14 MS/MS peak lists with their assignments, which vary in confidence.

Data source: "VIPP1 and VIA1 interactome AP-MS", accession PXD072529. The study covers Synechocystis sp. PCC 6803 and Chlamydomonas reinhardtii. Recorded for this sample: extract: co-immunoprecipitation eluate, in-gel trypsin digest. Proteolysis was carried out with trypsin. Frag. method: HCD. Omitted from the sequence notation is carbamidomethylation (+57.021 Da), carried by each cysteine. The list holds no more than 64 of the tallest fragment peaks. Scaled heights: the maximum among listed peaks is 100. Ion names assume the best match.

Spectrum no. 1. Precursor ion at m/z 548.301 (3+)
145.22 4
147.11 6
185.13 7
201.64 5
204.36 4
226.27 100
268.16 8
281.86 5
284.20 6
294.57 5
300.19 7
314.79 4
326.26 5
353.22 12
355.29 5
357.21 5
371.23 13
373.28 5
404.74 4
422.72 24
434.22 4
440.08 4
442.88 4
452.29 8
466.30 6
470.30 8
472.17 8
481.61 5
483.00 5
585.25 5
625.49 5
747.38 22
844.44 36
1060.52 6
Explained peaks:
- y1, 147.11
- y3, 373.28
- y7, 747.38
- y8, 844.44
- y8^2+, 422.72
- y10, 1060.52
- b5, 470.30
- b3-18, 268.16
- b5-18, 452.29
- int VLA, 284.20
- int SVL, 300.19
- int SVLA, 371.23
- int PGDSD, 472.17
- int PGDSDI, 585.25
Assignment: VSVLAITDPGDSDIIK [0.90]
Monoisotopic mass: 1641.8825 Da
Bonds covered: 6 of 15
Protein's organism: Chlamydomonas reinhardtii

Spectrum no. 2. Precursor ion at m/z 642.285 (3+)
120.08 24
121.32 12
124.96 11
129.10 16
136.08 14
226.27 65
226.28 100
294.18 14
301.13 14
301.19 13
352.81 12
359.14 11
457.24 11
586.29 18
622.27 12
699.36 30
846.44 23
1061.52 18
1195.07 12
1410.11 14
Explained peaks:
- y2, 294.18
- y3, 457.24
- y4, 586.29
- y5, 699.36
- y6, 846.44
- y8, 1061.52
- b2, 301.13
- y1-18, 129.10
- b6-18^2+, 359.14
- imm. F, 120.08
- imm. Y, 136.08
Assignment: YHEGM[Oxidation]TESQFLEYFK [0.99]
Monoisotopic mass: 1923.8349 Da
Bonds covered: 7 of 14
Protein's organism: Chlamydomonas reinhardtii

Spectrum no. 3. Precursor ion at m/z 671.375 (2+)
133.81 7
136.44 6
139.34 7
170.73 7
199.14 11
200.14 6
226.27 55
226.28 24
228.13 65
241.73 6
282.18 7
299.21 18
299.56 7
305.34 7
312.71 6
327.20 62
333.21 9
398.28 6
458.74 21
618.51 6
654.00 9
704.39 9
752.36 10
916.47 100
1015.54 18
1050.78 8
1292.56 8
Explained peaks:
- y3, 333.21
- y8, 704.39
- y10, 916.47
- y10^2+, 458.74
- y11, 1015.54
- b3, 228.13
- b4, 327.20
- a3, 200.14
- a4, 299.21
- int VV, 199.14
Assignment: GAVVVPDGSGAVSVK [0.90]
Monoisotopic mass: 1340.7300 Da
Bonds covered: 5 of 14
Protein's organism: Chlamydomonas reinhardtii

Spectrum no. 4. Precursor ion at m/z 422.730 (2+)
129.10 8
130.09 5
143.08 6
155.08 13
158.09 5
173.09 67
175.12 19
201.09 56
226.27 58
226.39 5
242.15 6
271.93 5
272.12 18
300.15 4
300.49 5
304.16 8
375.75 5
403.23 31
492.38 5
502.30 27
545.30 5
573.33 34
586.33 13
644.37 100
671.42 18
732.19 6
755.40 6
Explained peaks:
- y1, 175.12
- y2, 304.16
- y3, 403.23
- y4, 502.30
- y5, 573.33
- y6, 644.37
- b2, 201.09
- b3, 272.12
- y1-17, 158.09
- y7-18, 755.40
- a2, 173.09
- int AA, 143.08
- int AAV, 242.15
Assignment: AEAAVVER [0.99]
Monoisotopic mass: 843.4450 Da
Bonds covered: 6 of 7
Protein's organism: Chlamydomonas reinhardtii

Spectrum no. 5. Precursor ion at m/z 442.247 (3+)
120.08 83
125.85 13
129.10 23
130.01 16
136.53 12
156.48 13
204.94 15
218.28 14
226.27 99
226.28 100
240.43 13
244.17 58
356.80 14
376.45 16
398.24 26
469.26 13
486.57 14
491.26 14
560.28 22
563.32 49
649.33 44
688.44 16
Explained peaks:
- y2, 244.17
- y5, 563.32
- b5, 491.26
- b7, 649.33
- y1-18, 129.10
- y4-18, 398.24
- b6-18, 560.28
- imm. F, 120.08
Assignment: KGTGFSALFATPK [0.90]
Monoisotopic mass: 1323.7187 Da
Bonds covered: 4 of 12
Protein's organism: Chlamydomonas reinhardtii

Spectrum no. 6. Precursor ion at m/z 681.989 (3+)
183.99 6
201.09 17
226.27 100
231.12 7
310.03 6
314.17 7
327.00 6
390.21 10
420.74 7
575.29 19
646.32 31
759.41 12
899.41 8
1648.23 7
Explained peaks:
- y4, 390.21
- y5^2+, 231.12
- y6, 575.29
- y7, 646.32
- y8, 759.41
- b2, 201.09
- b3, 314.17
- b9, 899.41
Assignment: AELEAEGQAAEDALANAASGR [0.90]
Monoisotopic mass: 2042.9505 Da
Bonds covered: 8 of 20
Protein's organism: Chlamydomonas reinhardtii

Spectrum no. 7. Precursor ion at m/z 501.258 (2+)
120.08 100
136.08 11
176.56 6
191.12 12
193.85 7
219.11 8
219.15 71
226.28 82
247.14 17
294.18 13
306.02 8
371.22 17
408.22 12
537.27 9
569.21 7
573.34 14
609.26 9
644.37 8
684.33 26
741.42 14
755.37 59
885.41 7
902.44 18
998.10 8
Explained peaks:
- y2, 294.18
- y3, 408.22
- y4, 537.27
- y5, 684.33
- y6, 755.37
- y7, 902.44
- b2, 247.14
- y7-17, 885.41
- a2, 219.15
- int FA-28, 191.12
- int FA, 219.11
- imm. F, 120.08
Assignment: VFAFENFK [0.99]
Monoisotopic mass: 1000.5018 Da
Bonds covered: 6 of 7
Protein's organism: Chlamydomonas reinhardtii

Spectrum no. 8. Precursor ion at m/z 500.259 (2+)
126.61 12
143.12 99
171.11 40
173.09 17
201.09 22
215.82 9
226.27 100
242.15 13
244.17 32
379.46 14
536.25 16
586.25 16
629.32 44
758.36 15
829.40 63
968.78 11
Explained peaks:
- y2, 244.17
- y6, 629.32
- y7, 758.36
- y8, 829.40
- b2, 171.11
- b3, 242.15
- a2, 143.12
- int AE-28, 173.09
- int AE, 201.09
Assignment: AVAEAEANPK [0.90]
Monoisotopic mass: 998.5033 Da
Bonds covered: 4 of 9
Protein's organism: Chlamydomonas reinhardtii

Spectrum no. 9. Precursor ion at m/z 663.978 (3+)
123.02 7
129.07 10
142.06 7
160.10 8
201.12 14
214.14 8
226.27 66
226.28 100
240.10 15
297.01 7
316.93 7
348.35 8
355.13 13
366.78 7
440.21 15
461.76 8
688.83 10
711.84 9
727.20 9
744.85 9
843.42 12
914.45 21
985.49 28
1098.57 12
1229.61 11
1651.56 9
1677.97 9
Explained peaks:
- y7, 843.42
- y8, 914.45
- y9, 985.49
- y10, 1098.57
- y11, 1229.61
- y12^2+, 688.83
- y4-17^2+, 201.12
- b2-18, 240.10
- b3-18, 355.13
Assignment: EQDIQM[Oxidation]MLAAQCHLGTK [0.70]; or EQDIQMM[Oxidation]LAAQCHLGTK [0.20]
The fragments leave the site open.
Protein's organism: Chlamydomonas reinhardtii

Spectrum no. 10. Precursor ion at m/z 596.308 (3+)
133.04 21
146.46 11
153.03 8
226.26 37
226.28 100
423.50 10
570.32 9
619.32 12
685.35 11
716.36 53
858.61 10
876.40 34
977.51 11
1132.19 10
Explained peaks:
- y5, 619.32
- y6, 716.36
- y7, 876.40
- b8, 685.35
- imm. C(cam), 133.04
Assignment: IGADASGLLICPSQQTR [0.90]
Monoisotopic mass: 1785.9043 Da
Bonds covered: 4 of 16
Protein's organism: Chlamydomonas reinhardtii

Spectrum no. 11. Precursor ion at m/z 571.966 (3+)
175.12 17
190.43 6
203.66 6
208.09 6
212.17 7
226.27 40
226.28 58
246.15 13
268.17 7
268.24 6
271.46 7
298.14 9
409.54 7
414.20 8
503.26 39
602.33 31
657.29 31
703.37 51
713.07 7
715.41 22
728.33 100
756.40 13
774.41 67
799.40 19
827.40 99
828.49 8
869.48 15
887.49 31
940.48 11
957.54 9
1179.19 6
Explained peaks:
- y1, 175.12
- y2, 246.15
- y4, 503.26
- y5, 602.33
- y6, 703.37
- y7, 774.41
- y8, 887.49
- b6, 657.29
- b7, 728.33
- b8, 827.40
- b8^2+, 414.20
- b9, 940.48
- y7-18, 756.40
- y8-18, 869.48
- a8, 799.40
Assignment: NRAEADAVLATVQEAR [0.99]
Monoisotopic mass: 1712.8806 Da
Bonds covered: 9 of 15
Protein's organism: Chlamydomonas reinhardtii

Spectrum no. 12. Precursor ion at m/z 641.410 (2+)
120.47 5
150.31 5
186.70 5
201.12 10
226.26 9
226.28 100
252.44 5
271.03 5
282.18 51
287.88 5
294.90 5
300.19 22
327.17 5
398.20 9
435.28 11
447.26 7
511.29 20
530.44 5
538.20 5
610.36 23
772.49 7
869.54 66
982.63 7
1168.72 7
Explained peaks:
- y8, 772.49
- y9, 869.54
- y9^2+, 435.28
- y10, 982.63
- y12, 1168.72
- b2, 201.12
- b3, 300.19
- b3-18, 282.18
- int PSAA, 327.17
- int PSAAA, 398.20
- int PSAAAL, 511.29
Assignment: ISVIPSAAALVIK [0.90]
Monoisotopic mass: 1280.8068 Da
Bonds covered: 5 of 12

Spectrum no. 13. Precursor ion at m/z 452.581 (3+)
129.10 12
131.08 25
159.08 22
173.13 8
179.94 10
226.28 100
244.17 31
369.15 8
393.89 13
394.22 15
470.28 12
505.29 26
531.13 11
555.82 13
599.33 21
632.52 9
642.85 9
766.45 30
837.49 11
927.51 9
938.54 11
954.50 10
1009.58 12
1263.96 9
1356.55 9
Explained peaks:
- y2, 244.17
- y7, 766.45
- y8, 837.49
- y9, 938.54
- y10, 1009.58
- y10^2+, 505.29
- y11^2+, 555.82
- y12^2+, 599.33
- y13^2+, 642.85
- b2, 159.08
- y1-18, 129.10
- a2, 131.08
Assignment: ASSTATAPRPTAPK [0.99]
Monoisotopic mass: 1354.7205 Da
Bonds covered: 8 of 13
Protein's organism: Chlamydomonas reinhardtii

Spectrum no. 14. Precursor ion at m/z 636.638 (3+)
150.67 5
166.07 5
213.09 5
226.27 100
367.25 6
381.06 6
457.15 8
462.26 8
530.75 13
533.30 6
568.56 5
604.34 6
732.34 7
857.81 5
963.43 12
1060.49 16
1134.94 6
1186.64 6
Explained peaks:
- y4, 462.26
- y5, 533.30
- y6, 604.34
- y9, 963.43
- y10^2+, 530.75
- b11, 1060.49
- int PDED, 457.15
Assignment: LASDAFGSVPDEDAATSVR [0.90]
Monoisotopic mass: 1906.8908 Da
Bonds covered: 6 of 18
Protein's organism: Chlamydomonas reinhardtii